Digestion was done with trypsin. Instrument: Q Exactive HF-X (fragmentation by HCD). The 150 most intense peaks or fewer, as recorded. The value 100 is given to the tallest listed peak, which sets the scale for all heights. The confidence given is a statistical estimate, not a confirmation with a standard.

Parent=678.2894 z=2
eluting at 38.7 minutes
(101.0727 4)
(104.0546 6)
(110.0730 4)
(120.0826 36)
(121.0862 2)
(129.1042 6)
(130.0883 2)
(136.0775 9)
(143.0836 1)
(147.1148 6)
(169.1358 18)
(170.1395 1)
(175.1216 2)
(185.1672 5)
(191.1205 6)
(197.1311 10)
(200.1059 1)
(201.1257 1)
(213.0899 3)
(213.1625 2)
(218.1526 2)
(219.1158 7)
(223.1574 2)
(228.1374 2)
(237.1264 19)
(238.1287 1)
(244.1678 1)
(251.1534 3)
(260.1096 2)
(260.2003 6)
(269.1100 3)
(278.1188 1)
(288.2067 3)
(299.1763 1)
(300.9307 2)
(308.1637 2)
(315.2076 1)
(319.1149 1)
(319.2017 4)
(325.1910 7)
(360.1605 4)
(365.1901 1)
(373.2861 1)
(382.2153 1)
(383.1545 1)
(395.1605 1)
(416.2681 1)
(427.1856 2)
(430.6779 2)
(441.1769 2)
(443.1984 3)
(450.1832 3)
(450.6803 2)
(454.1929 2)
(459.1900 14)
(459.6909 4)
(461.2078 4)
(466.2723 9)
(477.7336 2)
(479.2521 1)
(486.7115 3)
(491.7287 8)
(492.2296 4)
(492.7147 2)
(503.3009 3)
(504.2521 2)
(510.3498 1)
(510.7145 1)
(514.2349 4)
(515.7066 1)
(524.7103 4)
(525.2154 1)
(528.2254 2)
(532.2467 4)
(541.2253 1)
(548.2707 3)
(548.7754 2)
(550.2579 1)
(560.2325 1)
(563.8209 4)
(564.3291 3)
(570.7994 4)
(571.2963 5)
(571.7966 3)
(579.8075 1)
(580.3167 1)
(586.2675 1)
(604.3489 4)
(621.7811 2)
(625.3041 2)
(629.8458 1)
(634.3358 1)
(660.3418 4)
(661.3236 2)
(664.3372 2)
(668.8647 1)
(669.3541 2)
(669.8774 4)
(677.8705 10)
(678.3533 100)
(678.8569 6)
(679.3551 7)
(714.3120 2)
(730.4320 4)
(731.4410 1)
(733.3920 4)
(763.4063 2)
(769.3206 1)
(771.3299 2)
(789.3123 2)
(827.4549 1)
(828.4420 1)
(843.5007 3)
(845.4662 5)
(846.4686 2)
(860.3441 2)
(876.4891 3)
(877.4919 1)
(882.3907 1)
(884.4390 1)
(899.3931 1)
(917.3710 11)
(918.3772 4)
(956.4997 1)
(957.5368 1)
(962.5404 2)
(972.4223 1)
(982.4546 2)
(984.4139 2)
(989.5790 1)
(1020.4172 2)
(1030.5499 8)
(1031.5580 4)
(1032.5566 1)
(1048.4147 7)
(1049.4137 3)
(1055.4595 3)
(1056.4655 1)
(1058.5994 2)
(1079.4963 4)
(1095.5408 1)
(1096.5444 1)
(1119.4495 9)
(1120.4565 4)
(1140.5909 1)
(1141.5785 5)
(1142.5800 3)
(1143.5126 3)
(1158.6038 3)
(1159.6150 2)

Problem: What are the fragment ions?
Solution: 120.0826 = immonium F, 237.1264 = y2, 459.1900 = b9^2, 917.3710 = b9, 1119.4495 = b11, 1048.4147 = b10, 219.1158 = y2-H2O, 104.0546 = immonium M, 459.6909 = b9^2 13C, 1120.4565 = b11 13C, 110.0730 = immonium H, 918.3772 = b9 13C, 524.7103 = b10^2, 1055.4595 = b11-CH4SO, 450.1832 = b9-H2O^2, 269.1100 = b2, 1049.4137 = b10 13C, 454.1929 = b4, 430.6779 = b8^2, 860.3441 = b8, 121.0862 = immonium F 13C, 308.1637 = y3, 789.3123 = b7, 450.6803 = b9-H2O^2 13C, 260.1096 = int AGM, 984.4139 = b10-CH4SO, 1020.4172 = a10, 238.1287 = y2 13C, 541.2253 = b5, 515.7066 = b10-H2O^2, 383.1545 = b3, 525.2154 = b10^2 13C, 395.1605 = b7^2, 560.2325 = b11^2, 1056.4655 = b11-CH4SO 13C

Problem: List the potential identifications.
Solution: MHNASTM[Oxidation]AGMAFA [99%]

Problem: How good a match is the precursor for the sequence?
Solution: The calculated m/z equals 678.2807; accordingly, the error equals +12.9 ppm.

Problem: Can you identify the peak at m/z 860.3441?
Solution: The peak at m/z 860.3441 belongs to b8, i.e. the first 8 residues (MHNASTMA), charge 1+.

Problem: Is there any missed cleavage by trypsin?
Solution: It has none.

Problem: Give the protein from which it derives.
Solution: Aldehyde-alcohol dehydrogenase (CKN69_12380, A0A2R8A1J6, Carnobacterium divergens), residues 708 to 720 (shared; other genes: 2).